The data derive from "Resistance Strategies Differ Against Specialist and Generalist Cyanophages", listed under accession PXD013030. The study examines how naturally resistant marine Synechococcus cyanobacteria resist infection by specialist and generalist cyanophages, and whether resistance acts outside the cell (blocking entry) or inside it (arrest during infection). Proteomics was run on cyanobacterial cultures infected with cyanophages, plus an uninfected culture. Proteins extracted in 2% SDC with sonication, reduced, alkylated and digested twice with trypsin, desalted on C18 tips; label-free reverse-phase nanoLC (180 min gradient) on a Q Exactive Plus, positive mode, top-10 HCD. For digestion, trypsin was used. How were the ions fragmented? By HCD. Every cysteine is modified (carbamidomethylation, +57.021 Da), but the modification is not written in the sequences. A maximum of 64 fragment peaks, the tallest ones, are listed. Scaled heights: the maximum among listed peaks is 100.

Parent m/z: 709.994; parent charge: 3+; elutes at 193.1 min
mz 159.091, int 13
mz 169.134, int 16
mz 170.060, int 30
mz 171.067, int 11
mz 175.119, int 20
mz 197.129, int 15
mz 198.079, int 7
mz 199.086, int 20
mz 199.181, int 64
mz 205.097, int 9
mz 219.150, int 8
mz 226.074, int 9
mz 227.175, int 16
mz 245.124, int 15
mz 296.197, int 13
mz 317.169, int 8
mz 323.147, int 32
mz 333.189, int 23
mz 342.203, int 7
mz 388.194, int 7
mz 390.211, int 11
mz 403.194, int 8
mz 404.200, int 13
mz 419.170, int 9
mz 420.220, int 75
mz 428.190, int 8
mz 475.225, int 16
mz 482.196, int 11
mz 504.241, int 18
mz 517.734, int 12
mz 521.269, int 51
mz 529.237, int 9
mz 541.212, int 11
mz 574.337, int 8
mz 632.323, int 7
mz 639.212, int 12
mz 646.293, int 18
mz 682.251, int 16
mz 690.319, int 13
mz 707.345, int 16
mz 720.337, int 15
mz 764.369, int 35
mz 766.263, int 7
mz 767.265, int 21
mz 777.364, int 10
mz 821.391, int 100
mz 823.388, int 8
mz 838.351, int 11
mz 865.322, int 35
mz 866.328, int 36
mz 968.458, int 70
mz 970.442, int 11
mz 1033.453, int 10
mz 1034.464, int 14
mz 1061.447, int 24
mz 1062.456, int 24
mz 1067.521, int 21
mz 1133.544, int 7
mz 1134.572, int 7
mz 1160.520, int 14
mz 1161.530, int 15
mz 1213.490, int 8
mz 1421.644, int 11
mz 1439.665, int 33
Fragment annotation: 159.09 is imm. W, 169.13 is int. VP-CO, 175.12 is y1, 197.13 is int. VP, 199.18 is a2, 205.10 is int. FG, 227.18 is b2, 245.12 is y2-NH3, 296.20 is int. VPV, 333.19 is y3, 342.20 is b3, 403.19 is y4-NH3, 420.22 is y4, 504.24 is y5-NH3, 521.27 is y5, 632.32 is y12^2+, 690.32 is y6-NH3, 707.35 is y6, 764.37 is y7, 766.26 is b6, 821.39 is y8, 865.32 is b7, 866.33 is b7 M+1, 968.46 is y9, 1033.45 is a9, 1061.45 is b9, 1062.46 is b9 M+1, 1067.52 is y10, 1160.52 is b10, 1161.53 is b10 M+1
Possible identities:
* LIDQDQVPVVFGGWTSASR and an iron(III) ion in place of three protons (+52.911 Da), position not fixed by the fragments | 90%
Precursor neutral mass: 2126.960 Da